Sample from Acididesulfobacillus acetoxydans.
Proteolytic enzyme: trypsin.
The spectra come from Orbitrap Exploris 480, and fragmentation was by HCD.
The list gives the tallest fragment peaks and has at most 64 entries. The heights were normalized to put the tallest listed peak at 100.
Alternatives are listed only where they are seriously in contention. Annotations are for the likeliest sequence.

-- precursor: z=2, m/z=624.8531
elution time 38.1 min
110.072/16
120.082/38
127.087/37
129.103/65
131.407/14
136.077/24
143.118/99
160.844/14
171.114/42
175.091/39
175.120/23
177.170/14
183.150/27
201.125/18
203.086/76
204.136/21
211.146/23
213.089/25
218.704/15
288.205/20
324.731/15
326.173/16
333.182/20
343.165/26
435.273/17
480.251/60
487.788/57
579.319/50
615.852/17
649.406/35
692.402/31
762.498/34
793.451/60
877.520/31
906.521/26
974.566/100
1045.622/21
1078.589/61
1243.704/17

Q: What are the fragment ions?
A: 204.136 -> y2 +GK, 333.182 -> y3 +E, 480.251 -> y4 +F, 579.319 -> y5 +V, 692.402 -> y6 +L, 793.451 -> y7 +T, 1078.589 -> y10 +GDL, 171.114 -> b2 +GL, 343.165 -> b4 +GD, 129.103 -> y1-H2O, 143.118 -> a2, 615.852 -> precursor-H2O^2+, 120.082 -> imm(F)

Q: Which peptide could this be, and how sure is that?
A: GLGDLTLVFEGK
Estimated probability: 98%
Other contenders: none

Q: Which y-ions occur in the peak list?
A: y2, y3, y4, y5, y6, y7 and y10.